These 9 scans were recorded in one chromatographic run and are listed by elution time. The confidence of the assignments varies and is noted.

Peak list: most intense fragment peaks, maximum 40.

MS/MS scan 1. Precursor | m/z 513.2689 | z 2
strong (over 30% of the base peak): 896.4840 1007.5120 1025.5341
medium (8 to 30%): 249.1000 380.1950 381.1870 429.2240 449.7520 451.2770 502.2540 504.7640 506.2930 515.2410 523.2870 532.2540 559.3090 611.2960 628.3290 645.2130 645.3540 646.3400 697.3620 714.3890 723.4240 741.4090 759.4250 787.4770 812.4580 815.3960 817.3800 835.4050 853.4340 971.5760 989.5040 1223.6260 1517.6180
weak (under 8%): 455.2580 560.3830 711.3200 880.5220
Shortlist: no reliable match

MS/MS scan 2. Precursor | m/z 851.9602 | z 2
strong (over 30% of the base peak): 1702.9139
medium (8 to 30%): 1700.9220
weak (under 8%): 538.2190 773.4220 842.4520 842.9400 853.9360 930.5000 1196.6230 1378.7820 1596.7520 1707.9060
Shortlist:
  LPYSVVRN(+0.98)EQVEIR | 55%
Labelled peaks: 1702.9139 (parent); 773.4220 (y6); 930.5000 (b8); 842.9400 (parent-H2O²⁺)

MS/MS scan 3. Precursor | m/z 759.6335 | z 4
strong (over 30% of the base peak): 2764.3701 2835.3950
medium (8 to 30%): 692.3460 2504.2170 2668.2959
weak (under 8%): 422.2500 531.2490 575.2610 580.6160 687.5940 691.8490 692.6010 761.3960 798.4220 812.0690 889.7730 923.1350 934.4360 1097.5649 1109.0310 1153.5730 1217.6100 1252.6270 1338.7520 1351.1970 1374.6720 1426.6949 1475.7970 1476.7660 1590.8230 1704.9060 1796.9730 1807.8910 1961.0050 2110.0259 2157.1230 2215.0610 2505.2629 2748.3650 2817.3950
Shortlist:
  SLAPYAQDTQEKLN(+0.98)HQLEGLTFQM(+15.99)KK | 40%
  SLAPYAQDTQEKLNHQ(+0.98)LEGLTFQM(+15.99)KK | 35%
  SLAPYAQ(+0.98)DTQEKLNHQLEGLTFQM(+15.99)KK | 5%
  SLAPYAQDTQ(+0.98)EKLNHQLEGLTFQM(+15.99)KK | 5%
Same sequence; the site is what is uncertain.
Labelled peaks, assuming the first: 2764.3701 (y23); 2835.3950 (y24); 2504.2170 (y21); 1252.6270 (y21²⁺); 798.4220 (y6); 691.8490 (y23⁴⁺); 1475.7970 (y12); 2817.3950 (y24-H2O); 1807.8910 (b16-H2O); 1590.8230 (y13); 889.7730 (y22³⁺); 1961.0050 (y16); 1097.5649 (y9); 422.2500 (y3)

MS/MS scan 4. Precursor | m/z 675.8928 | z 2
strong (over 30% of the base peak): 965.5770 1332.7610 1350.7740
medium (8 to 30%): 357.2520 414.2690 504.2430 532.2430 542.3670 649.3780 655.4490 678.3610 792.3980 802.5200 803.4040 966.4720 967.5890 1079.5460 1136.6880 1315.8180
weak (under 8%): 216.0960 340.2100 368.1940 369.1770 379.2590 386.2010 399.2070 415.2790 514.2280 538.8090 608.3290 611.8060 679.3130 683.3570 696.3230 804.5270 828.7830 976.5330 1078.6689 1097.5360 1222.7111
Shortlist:
  QSGLYFIK(+57.02)PLK | 65%
Labelled peaks: 1350.7740 (parent); 965.5770 (y7); 802.5200 (y6); 542.3670 (y4); 357.2520 (y3); 532.2430 (b5-NH3); 655.4490 (y5); 792.3980 (b7-NH3); 1078.6689 (y8); 369.1770 (b4-NH3); 386.2010 (b4); 976.5330 (b8-H2O); 1222.7111 (y10); 696.3230 (b6); 679.3130 (b6-NH3); 368.1940 (b4-H2O); 216.0960 (b2)

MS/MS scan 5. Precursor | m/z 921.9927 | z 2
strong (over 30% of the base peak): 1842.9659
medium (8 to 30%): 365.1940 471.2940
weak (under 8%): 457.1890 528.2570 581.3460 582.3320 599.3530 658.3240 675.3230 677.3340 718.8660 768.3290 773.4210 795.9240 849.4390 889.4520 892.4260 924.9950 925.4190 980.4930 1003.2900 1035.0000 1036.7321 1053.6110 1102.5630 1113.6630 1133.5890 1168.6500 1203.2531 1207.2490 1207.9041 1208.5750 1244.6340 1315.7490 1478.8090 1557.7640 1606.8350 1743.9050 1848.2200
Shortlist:
  VHQYFN(+0.98)VELIQPGAVK | 85%
Labelled peaks: 1842.9659 (parent); 365.1940 (b3); 471.2940 (y5); 528.2570 (b4); 582.3320 (y6-NH3); 1315.7490 (y12); 675.3230 (b5); 1168.6500 (y11); 1743.9050 (y15); 599.3530 (y6); 1478.8090 (y13); 1053.6110 (y10); 1244.6340 (b10); 1606.8350 (y14)

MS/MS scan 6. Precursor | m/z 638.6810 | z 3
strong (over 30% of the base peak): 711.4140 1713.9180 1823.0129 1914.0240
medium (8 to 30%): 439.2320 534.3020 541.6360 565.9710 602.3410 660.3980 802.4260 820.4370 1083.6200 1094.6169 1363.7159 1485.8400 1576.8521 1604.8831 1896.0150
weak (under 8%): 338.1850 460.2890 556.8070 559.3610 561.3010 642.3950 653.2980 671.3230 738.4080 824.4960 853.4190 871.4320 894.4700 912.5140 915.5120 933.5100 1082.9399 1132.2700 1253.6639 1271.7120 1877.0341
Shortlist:
  SLHTLFGDKLC(+57.02)T(-18.01)VATLR | 65%
  SLHTLFGD(-18.01)KLC(+57.02)TVATLR | 15%
Same sequence; the site is what is uncertain.
Labelled peaks, assuming the first: 1713.9180 (y15); 1914.0240 (parent); 1576.8521 (y14); 802.4260 (y7); 439.2320 (b4); 534.3020 (b5-H2O); 738.4080 (y13²⁺); 853.4190 (b8-H2O); 559.3610 (y5); 871.4320 (b8); 915.5120 (y8); 460.2890 (y4); 338.1850 (b3); 642.3950 (y6); 556.8070 (b10²⁺)

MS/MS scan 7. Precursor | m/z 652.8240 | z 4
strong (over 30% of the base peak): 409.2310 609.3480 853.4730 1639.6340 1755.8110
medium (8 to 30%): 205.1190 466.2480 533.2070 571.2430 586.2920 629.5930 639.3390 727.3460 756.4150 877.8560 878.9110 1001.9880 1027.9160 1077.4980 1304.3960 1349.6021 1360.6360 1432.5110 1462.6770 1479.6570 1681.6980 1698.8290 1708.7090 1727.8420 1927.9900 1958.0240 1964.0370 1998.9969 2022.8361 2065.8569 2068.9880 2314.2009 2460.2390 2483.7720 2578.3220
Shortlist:
  (+57.02)-FFTREPQDTYHYLPFSLPHR | 35%
Labelled peaks: 409.2310 (y3); 853.4730 (y7); 609.3480 (y5); 1755.8110 (b13); 1479.6570 (b11); 205.1190 (y3²⁺); 756.4150 (y6)

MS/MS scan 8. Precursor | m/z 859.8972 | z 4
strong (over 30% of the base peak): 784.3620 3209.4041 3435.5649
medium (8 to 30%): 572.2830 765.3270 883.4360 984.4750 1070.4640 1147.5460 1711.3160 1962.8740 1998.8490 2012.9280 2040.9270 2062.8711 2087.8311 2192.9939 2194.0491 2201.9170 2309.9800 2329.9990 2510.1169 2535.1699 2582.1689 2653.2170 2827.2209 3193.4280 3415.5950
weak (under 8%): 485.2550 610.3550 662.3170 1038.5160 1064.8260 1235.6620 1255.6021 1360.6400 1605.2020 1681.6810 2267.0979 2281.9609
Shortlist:
  KVPDGLPSALEQLYM(+15.99)EHNNVYTVPDSYFR plus a calcium ion in place of two protons (+37.947 Da), site not determined | 35%
Labelled peaks: 3209.4041 (y27); 784.3620 (y6); 984.4750 (y8); 1147.5460 (y9); 2827.2209 (y23); 1070.4640 (y27³⁺); 2653.2170 (b23); 572.2830 (y4); 883.4360 (y7); 2201.9170 (y17); 1962.8740 (b17); 2012.9280 (b18-CH4SO); 2329.9990 (y18); 1235.6620 (b12); 1605.2020 (y27²⁺); 610.3550 (b6); 1360.6400 (y11); 485.2550 (y3)

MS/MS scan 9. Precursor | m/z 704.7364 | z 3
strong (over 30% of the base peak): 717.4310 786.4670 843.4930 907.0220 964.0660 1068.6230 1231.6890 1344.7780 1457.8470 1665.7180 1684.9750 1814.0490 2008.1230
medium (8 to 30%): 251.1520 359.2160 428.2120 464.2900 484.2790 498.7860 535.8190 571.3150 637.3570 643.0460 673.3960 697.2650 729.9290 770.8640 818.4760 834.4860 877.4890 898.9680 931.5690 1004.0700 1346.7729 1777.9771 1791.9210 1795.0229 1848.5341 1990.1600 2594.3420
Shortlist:
  N(+0.98)ALQNIILYHLTPGVFIGK | 30%
  NALQNIILYHLTPGVFIGK isolated at M+1 | 25%
  NALQN(+0.98)IILYHLTPGVFIGK | 25%
  NALQ(+0.98)NIILYHLTPGVFIGK | 5%
Labelled peaks, assuming the first: 1684.9750 (y15); 1068.6230 (y10); 1344.7780 (y12); 1457.8470 (y13); 1231.6890 (y11); 907.0220 (y16²⁺); 717.4310 (y7); 818.4760 (y8); 1777.9771 (b16-H2O); 931.5690 (y9); 251.1520 (int(HL)); 428.2120 (b4); 464.2900 (y4); 1795.0229 (y16-H2O); 834.4860 (y15-NH3²⁺); 359.2160 (y7²⁺)

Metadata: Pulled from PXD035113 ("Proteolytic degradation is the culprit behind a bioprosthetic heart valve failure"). Species: Homo sapiens. Protease for the digest: trypsin. Note that the instrument was maXis.